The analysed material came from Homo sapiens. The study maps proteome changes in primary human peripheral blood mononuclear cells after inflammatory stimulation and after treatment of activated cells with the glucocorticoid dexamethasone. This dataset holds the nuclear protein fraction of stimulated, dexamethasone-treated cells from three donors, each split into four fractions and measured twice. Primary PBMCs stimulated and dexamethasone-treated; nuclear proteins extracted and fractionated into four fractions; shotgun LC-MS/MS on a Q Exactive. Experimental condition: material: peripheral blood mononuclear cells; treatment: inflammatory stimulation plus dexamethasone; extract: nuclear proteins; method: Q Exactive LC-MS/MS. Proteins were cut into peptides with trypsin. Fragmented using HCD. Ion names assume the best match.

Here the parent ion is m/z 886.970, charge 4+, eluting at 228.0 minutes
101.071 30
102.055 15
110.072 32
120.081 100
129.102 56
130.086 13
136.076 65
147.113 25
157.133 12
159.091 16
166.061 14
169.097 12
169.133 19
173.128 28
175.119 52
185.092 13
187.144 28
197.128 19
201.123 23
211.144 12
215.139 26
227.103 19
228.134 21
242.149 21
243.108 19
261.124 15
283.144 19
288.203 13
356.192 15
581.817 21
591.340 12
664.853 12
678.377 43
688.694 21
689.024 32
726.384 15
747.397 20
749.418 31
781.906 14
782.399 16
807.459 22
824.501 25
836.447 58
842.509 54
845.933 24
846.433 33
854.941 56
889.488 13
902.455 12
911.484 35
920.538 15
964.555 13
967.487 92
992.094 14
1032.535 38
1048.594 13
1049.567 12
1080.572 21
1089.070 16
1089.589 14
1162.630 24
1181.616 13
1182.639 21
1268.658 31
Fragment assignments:
175.119,y1
288.203,y2
591.340,y5
678.377,y6
749.418,y7
836.447,y8
967.487,y9
1080.572,y10
1181.616,y11
1268.658,y12
920.538,b8
1048.594,b9
1162.630,b10
581.817,b10^2+
747.397,b13^2+
854.941,b15^2+
911.484,b16^2+
1032.535,b18^2+
688.694,b18^3+
1089.070,b19^2+
726.384,b19^3+
664.853,b12-H2O^2+
781.906,b14-H2O^2+
782.399,b14-NH3^2+
845.933,b15-H2O^2+
846.433,b15-NH3^2+
157.133,a2
185.092,internal PS
187.144,internal TI-CO
197.128,internal TI-H2O
215.139,internal TI
228.134,internal IN
242.149,internal IQ
243.108,internal QN
356.192,internal IQN
101.071,imm Q
110.072,imm H
120.081,imm F
689.024,b18^3+ iso1
Matches: {"IATDRLHIQNPSFSQINQLVSTIMSASTTTLR via the M+1 peak": 0.90}
Modifications: none; Calculated mass: 3542.8515 Da; Explained intensity: 67%; Cleavages seen: 18 of 31